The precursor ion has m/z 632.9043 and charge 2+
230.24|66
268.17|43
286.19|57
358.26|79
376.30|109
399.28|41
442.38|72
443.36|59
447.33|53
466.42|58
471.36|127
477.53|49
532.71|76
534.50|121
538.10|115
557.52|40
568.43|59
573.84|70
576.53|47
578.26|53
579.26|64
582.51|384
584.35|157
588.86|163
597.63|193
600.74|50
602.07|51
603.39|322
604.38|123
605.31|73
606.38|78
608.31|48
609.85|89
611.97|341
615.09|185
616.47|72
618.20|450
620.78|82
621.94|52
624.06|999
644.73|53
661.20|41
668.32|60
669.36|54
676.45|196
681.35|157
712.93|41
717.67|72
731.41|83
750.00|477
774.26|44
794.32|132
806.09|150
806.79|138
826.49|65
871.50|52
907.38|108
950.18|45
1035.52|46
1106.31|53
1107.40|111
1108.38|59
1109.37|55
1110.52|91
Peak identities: 624.06 precursor-H2O++ | 584.35 b3+ | 681.35 y4+ | 794.32 y5+ | 471.36 b2+ | 534.50 y3+ | 376.30 y1+ | 907.38 y6+ | 731.41 b4+ | 447.33 y2+ | 871.50 b6-H2O+
Sequences that fit:
1. (+229.16)-QLLFSAK(+229.16) [0.99]
Formula: C54[13C]8H103N11[15N]2O14 | Theoretical neutral mass: 1263.7957 Da | Precursor error: -1.3 ppm | Cleavages seen: 6 of 6 | Source protein: Zinc finger FYVE domain-containing protein 26 (ZFYVE26, Q68DK2) | Residues: 1981-1987 | Order taken from the database: none

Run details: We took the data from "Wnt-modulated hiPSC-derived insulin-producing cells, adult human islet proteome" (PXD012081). organism=Homo sapiens. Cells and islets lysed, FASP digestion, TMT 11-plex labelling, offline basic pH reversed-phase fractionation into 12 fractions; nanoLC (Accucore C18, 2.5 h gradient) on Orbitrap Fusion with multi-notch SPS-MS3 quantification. Sample conditions: run type: fraction series; material: hiPSC-derived pancreatic endocrine cells and adult pancreatic islets (mixed in TMT pool); extract: basic pH reversed-phase peptide fraction. Digestion of the proteins employed trypsin. For these measurements the instrument was Orbitrap Fusion and fragmentation was done by CID. Fragment tolerance: 0.5 m/z.